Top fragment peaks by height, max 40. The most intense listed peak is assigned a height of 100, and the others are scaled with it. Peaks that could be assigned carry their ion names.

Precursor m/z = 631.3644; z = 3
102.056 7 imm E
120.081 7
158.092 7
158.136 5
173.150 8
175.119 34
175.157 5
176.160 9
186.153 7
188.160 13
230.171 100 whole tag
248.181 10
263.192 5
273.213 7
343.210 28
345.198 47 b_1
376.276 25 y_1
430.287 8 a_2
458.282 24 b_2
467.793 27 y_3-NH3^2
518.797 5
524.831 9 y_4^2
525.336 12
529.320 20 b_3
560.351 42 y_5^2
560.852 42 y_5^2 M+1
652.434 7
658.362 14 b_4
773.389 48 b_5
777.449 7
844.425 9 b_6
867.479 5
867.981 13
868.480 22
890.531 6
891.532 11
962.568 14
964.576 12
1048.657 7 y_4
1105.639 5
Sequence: (+229.16)-DLAEDAPW(+31.99)K(+229.16)K(+229.16)
Match confidence: 90%
Monoisotopic mass: 1891.0660 Da | Mass error: +2.9 ppm | Explained intensity: 62% | Precursor neutral mass: 1891.071 Da

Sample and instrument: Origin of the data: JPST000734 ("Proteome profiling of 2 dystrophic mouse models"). The sample was taken from Mus musculus. Recorded for this sample: strain: C57BL/6 background; material: tibialis anterior muscle; health: mixed: healthy and Duchenne muscular dystrophy models; time: 16 weeks of age; multiplexed genotypes: wild type, mdx, mdx52 (3 mice each); fraction: IEF fraction 54. Protein cleavage by trypsin. Instrument and fragmentation method: Q Exactive, HCD.